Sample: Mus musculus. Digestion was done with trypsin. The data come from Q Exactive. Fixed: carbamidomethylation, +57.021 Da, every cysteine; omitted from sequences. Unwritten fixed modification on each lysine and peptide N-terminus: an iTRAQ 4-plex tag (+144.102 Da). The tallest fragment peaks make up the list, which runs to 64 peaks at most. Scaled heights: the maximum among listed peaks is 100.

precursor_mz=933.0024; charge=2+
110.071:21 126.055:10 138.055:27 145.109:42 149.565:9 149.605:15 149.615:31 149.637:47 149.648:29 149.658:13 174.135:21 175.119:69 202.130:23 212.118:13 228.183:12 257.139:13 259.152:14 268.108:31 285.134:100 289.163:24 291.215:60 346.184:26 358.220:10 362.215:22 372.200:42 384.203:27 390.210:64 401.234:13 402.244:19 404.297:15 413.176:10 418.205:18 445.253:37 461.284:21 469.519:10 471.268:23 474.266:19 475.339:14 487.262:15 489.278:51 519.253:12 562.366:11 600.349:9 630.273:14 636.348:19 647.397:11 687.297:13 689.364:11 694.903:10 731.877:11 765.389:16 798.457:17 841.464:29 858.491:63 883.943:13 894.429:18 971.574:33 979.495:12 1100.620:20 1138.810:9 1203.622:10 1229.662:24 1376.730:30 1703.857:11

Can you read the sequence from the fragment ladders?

The precursor, m/z 933.0024 with charge state 2+, has neutral mass 1863.990 Da.

The y ions, taken from the C-terminus, build up from water plus a proton (19.018):
y1 175.119: +156.101 = R
y ion 647.397: +472.278 = a stretch of undetermined residues
y ion 858.491: +211.094 = perhaps N + P (order unknown)
y ion 971.574: +113.083 = L/I
y ion 1100.620: +129.046 = E
y ion 1229.662: +129.042 = E
y ion 1376.730: +147.068 = F
From: last y ion; to: whole peptide (MH+); difference: 488.27 = a stretch of undetermined residues

We read the b series from the N-terminus, starting from a proton (1.007):
b1 202.130: +201.123 = G with the terminal +144.10
b2 289.163: +87.033 = S
b3 390.210: +101.047 = T
b4 489.278: +99.068 = V
b5 636.348: +147.070 = F
b6 765.389: +129.041 = E
b7 894.429: +129.040 = E

Combined: GSTVFEEL<211.094><472.278>R. These steps give only the mass of each gap. Any L could be I.

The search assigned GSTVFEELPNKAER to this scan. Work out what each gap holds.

The gap of 211.094 is PN, calculated 211.096.
The gap of 472.278 is K(itraq4)AE, calculated 472.277.
The whole peptide comes to 1863.993 Da, against 1863.990 measured.

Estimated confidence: high
What each peak is:
tag ion	145.109
a1	174.135
y1	175.119
b1	202.130
b2	289.163
a3	362.215
b3-H2O	372.200
b3	390.210
a4	461.284
b4-H2O	471.268
b4	489.278
b5	636.348
y4	647.397
b6	765.389
y6-NH3	841.464
y6	858.491
b7	894.429
y7	971.574
y8	1100.620
y9	1229.662
y10	1376.730